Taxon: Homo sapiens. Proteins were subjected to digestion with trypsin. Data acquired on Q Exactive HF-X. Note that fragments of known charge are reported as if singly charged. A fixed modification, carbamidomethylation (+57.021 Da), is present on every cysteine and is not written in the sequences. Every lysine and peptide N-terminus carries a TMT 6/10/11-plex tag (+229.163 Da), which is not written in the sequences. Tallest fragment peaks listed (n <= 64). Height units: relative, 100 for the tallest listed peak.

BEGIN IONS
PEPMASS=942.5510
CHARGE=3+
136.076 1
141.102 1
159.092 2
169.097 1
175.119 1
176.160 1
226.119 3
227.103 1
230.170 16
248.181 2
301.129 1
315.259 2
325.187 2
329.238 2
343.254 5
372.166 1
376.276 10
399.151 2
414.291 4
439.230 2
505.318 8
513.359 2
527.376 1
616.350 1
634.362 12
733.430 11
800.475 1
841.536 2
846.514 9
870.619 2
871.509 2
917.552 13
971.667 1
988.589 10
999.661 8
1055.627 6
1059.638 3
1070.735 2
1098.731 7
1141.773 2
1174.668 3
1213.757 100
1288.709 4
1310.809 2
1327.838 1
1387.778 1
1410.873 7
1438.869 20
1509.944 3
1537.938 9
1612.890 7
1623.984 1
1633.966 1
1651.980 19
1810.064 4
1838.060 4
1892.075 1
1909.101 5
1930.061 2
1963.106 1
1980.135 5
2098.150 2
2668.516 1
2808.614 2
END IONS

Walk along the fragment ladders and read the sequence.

Given a precursor m/z of 942.5510 and a charge of 3+, the neutral mass equals 2824.631 Da.

y-ion ladder, read starting at the C-terminus, from H2O plus a proton (19.018):
y1 376.276: +357.258 = K(+229.16)
y2 505.318: +129.042 = E
y3 634.362: +129.044 = E
y4 733.430: +99.068 = V
y5 846.514: +113.084 = L/I
y6 917.552: +71.038 = A
y7 988.589: +71.037 = A
y8 1174.668: +186.079 = W
y9 1288.709: +114.041 = N
y10 1387.778: +99.069 = V
y12 1612.890: +225.112 = possibly P + Q
From the last y ion to the intact peptide (MH+): 1212.75 = an unassigned stretch

Series: b; read from: N-terminus; start: a proton (1.007):
b1 343.254: +342.247 = L/I with the terminal +229.16
b2 414.291: +71.037 = A
b3 513.359: +99.068 = V
b4 870.619: +357.260 = K(+229.16)
b5 999.661: +129.042 = E
b6 1098.731: +99.070 = V
b7 1213.757: +115.026 = D
b8 1310.809: +97.052 = P
b9 1438.869: +128.060 = Q
b10 1537.938: +99.069 = V
b11 1651.980: +114.042 = N
b12 1838.060: +186.080 = W
b13 1909.101: +71.041 = A
b14 1980.135: +71.034 = A

Result: LAVKEVDPQVNWAALVEEK, 2824.631 Da (calculated). Telling L from I takes more than these masses.

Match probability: 99%
Assigned peaks:
ion	m/z
y1	376.276
y2	505.318
y3	634.362
y4	733.430
y5	846.514
y6	917.552
y7	988.589
y8	1174.668
y9	1288.709
y10	1387.778
y12	1612.890
b1	343.254
b2	414.291
b3	513.359
b4	870.619
b5	999.661
b6	1098.731
b7	1213.757
b8	1310.809
b9	1438.869
b10	1537.938
b11	1651.980
b12	1838.060
b13	1909.101
b14	1980.135
y3-H2O	616.350
b11-H2O	1633.966
b13-NH3	1892.075
b14-NH3	1963.106
a1	315.259
a5	971.667
a6	1070.735
a9	1410.873
a10	1509.944
a11	1623.984
a12	1810.064
internal PQ	226.119
internal NW	301.129
internal PQV	325.187
internal NWA	372.166
internal PQVN	439.230
imm. W	159.092
whole tag	230.170